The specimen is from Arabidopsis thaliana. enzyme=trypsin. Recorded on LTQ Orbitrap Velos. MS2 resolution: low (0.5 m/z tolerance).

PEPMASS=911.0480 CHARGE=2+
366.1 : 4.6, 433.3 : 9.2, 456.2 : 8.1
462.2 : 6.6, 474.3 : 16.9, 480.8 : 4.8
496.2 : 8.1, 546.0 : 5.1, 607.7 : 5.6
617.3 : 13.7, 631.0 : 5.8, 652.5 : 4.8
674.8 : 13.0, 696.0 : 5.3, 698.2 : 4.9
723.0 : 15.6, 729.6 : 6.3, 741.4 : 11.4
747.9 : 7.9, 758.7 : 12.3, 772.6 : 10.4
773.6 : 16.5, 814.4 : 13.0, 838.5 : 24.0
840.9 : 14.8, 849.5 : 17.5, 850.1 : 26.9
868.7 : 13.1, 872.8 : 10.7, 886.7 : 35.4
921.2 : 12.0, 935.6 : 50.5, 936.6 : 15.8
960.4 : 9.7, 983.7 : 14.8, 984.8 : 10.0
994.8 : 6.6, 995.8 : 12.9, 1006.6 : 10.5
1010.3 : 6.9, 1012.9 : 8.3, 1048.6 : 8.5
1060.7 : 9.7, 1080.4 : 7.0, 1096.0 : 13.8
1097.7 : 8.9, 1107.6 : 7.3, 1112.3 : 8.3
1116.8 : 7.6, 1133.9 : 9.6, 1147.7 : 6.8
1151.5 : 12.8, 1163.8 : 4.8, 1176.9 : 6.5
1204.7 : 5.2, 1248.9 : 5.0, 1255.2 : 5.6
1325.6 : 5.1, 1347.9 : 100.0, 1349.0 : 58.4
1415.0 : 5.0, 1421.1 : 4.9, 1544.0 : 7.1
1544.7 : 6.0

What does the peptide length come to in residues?
18 amino acid residues.

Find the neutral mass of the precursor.
Taking the proton mass 1.00728 off the m/z and then multiplying by 2 gives 1820.081 Da.

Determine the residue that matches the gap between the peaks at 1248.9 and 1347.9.
For a gap of 99.0, the match is valine (V), with residue mass 99.1.

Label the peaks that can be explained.
y5 at 474.3; y8 +PAV at 741.4; y9 +P at 838.5; y10 +P at 935.6; y11 +L at 1048.6; y12 +K at 1176.9; b4 at 433.3; b7 +VLK at 773.6; b8 +L at 886.7; b9 +P at 983.7; b12 +PPA at 1248.9; b13 +V at 1347.9; b14^2 +P at 723.0; b15 +V at 1544.0; b15^2 at 772.6; b8-H2O at 868.7; y10 M+1 at 936.6; b9 M+1 at 984.8; b13 M+1 at 1349.0

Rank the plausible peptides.
LYGVVLKLPPPAVPVTAS - almost certain, 99%

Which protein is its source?
Flowering time control protein FPA (FPA, Q8LPQ9), residues 554 to 571; the same sequence is also encoded elsewhere (other genes: 4).

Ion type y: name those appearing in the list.
y5, y8, y9, y10, y11 and y12.

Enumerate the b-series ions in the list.
b4, b7, b8, b9, b12, b13, b14 and b15.

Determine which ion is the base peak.
m/z 1347.9: b13, the first 13 residues (LYGVVLKLPPPAV), charge 1+.